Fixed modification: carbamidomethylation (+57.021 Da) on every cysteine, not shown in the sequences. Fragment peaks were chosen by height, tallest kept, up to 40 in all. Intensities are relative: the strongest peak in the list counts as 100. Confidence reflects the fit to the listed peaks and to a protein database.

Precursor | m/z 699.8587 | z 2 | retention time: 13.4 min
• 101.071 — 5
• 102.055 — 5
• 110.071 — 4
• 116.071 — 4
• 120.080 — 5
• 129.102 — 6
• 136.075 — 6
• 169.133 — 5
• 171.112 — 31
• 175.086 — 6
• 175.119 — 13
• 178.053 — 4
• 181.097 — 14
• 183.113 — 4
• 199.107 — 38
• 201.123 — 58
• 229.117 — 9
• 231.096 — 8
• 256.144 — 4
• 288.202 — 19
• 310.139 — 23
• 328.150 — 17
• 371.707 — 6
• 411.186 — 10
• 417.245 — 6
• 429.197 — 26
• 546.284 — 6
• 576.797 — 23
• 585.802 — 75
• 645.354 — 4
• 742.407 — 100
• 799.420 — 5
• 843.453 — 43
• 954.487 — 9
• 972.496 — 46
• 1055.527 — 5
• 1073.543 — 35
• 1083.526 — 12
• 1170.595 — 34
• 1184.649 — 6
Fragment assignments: 102.055 imm E; 171.112 internal-PT-CO; 175.119 y1; 181.097 internal-PT-H2O; 199.107 internal-PT; 201.123 a2; 229.117 b2; 231.096 internal-TE; 288.202 y2; 310.139 internal-PTE-H2O; 328.150 internal-PTE; 371.707 y6^2; 417.245 y3; 429.197 internal-PTET; 546.284 y4; 576.797 y10-H2O^2; 585.802 y10^2; 645.354 y5; 742.407 y6; 843.453 y7; 954.487 y8-H2O; 972.496 y8; 1055.527 y9-H2O; 1073.543 y9; 1170.595 y10
ID: DIPTETPVEEIR
Match confidence: 0.99
Modifications: none
Elemental formula: C60H99N15O23
Theoretical neutral mass: 1397.7038 Da
Error: -0.7 ppm
Share of listed intensity explained: 88%
Cleavages seen: 10 of 11
Organism: Dictyostelium discoideum
Order not fixed by the main ion series: D1-I2

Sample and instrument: Species listed for the study: Dictyostelium discoideum and Salmonella enterica subsp. enterica serovar Typhimurium str. 14028S. The protease used was trypsin. Data were collected with HCD fragmentation on Q Exactive.